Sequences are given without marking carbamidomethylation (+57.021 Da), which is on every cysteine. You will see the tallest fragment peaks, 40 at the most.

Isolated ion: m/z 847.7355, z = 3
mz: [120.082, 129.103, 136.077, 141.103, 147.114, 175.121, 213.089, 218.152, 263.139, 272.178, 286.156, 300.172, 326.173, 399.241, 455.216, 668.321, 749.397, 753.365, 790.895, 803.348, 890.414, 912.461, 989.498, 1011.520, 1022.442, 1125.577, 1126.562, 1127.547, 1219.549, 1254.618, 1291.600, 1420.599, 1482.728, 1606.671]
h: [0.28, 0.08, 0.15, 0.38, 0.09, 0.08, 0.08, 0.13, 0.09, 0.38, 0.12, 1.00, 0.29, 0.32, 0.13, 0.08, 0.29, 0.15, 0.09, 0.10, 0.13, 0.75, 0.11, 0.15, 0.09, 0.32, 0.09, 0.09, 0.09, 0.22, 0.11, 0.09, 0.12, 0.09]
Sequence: IWVVYGFAGEEADDVHCFDIAK
Confidence in the match: very likely
Competing matches: nothing close
PTMs: only the fixed ones; Chemical formula: C117H165N27O35S; Mass error: +6.5 ppm; Share of listed intensity explained: 49%; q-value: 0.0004; Precursor neutral mass: 2540.185 Da; Order not shown by the fragments: I1-W2, Y5-A8, G9-A12, C17-I20
Peak assignments: [(120.082, "F immonium"), (129.103, "y1-H2O"), (136.077, "Y immonium"), (147.114, "y1"), (218.152, "y2"), (263.139, "int(VY)"), (272.178, "a2"), (286.156, "int(WV)"), (300.172, "b2"), (399.241, "b3"), (753.365, "y6"), (803.348, "y14++"), (890.414, "y7"), (989.498, "y8"), (1022.442, "y18++"), (1219.549, "y10")]

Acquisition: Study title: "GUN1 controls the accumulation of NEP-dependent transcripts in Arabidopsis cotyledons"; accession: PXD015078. Derived from Arabidopsis thaliana. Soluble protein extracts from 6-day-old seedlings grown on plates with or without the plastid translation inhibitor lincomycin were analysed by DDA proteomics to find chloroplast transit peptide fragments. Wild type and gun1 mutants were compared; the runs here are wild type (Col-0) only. The sample: strain: Col-0; genotype: wild type; material: seedlings (cotyledons); treatment: lincomycin; time: 6 days after sowing; extract: soluble protein fraction. The proteins underwent trypsin digestion. Note that the instrument was Q Exactive.